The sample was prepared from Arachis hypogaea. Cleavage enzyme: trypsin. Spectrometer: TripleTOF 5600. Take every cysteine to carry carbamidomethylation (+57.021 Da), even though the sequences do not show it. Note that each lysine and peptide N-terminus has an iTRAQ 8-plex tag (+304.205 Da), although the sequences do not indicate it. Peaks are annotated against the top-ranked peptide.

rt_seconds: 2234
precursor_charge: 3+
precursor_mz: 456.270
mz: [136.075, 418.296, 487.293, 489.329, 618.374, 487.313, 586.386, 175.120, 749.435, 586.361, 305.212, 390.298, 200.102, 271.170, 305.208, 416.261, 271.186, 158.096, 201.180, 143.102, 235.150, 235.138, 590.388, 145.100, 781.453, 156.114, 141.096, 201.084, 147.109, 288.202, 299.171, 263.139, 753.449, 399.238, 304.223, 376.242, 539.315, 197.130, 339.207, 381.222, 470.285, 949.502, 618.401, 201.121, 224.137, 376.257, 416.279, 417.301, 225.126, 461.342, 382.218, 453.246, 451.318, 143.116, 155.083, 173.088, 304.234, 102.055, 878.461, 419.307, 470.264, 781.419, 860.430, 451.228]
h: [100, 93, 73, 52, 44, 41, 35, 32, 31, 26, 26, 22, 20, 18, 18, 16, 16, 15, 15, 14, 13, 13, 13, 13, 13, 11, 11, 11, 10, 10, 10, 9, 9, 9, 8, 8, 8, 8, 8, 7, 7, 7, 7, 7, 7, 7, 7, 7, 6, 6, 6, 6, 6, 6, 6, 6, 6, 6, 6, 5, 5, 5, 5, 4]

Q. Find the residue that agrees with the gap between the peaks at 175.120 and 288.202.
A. A difference of 113.082 is observed; it matches leucine or isoleucine (L/I), residue mass 113.084.

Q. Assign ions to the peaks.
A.
imm E: 102.055
imm Y: 136.075
y1-NH3+: 158.096
internal AE-CO: 173.088
y1+: 175.120
internal AQ: 200.102
internal AE: 201.084
internal YV: 263.139
y2-NH3+: 271.170
y2+: 288.202
internal VAQ: 299.171
whole tag: 305.212
a1+: 390.298
y3-NH3+: 399.238
y3+: 416.261
b1+: 418.296
b1+ 13C: 419.307
a2+: 461.342
y4-NH3+: 470.264
y4+: 487.293
b2+: 489.329
y5+: 586.361
a3+: 590.388
b3+: 618.374
y6+: 749.435
a4+: 753.449
b4+: 781.453
y7-H2O+: 860.430
y7+: 878.461
y8+: 949.502

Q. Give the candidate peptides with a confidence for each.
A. IAEYVAQLR, probability 99%

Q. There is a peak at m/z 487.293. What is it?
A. Ion y4+ is the peak at m/z 487.293: the last 4 residues (AQLR), charge 1+.

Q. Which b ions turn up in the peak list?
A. b1, b2, b3 and b4.

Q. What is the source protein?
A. Ferritin (Ahy_B07g088053, A0A444YDN1), residues 232 to 240.